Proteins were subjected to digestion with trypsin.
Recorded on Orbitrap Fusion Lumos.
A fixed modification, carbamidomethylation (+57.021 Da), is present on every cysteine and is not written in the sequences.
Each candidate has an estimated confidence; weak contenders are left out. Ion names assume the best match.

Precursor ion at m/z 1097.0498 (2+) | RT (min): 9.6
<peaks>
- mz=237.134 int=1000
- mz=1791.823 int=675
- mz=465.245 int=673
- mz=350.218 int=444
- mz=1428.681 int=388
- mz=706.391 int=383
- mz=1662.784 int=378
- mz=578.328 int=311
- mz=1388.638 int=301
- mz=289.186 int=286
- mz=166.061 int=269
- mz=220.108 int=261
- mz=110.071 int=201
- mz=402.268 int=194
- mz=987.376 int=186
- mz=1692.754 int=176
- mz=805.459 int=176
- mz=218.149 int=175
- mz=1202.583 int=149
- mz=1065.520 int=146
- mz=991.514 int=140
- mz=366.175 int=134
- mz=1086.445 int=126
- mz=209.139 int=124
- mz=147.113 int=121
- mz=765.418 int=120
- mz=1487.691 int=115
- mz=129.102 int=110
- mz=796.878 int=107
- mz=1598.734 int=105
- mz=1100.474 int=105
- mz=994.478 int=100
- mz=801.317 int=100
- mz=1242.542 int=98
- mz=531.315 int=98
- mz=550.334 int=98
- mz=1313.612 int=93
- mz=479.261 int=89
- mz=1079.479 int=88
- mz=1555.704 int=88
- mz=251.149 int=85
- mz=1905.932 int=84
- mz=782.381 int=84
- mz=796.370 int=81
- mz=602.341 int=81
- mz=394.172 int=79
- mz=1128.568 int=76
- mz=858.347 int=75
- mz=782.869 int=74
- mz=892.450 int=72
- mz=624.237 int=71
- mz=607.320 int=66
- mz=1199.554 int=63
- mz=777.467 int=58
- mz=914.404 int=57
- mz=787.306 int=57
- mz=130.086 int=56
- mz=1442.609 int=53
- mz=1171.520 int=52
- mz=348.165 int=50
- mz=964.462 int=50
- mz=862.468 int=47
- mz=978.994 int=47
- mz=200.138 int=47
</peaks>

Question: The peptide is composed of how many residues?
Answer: Residues: 20.

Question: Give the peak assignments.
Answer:
237.134	b2
1791.823	b16
465.245	b4
350.218	b3
1428.681	b13
706.391	b6
1662.784	b15
578.328	b5
1388.638	y13
289.186	y3
110.071	immonium H
402.268	y4
805.459	b7
218.149	y2
1202.583	y11
1065.520	y10
991.514	b9
366.175	int(HLD)
209.139	a2
147.113	y1
765.418	y7
1487.691	y14
129.102	y1-18
796.878	b14^2 M+1
1598.734	y15-17
994.478	y9
531.315	y5
550.334	a5
1313.612	y12-18
479.261	int(HLDI)
251.149	int(HL)
796.370	b14^2
602.341	y6
1128.568	b10
130.086	y1-17
862.468	b8
978.994	y18^2
200.138	y2-18

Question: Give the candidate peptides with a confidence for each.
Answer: {"VHLDIQVGEHANDYAEIAAK": "confident"}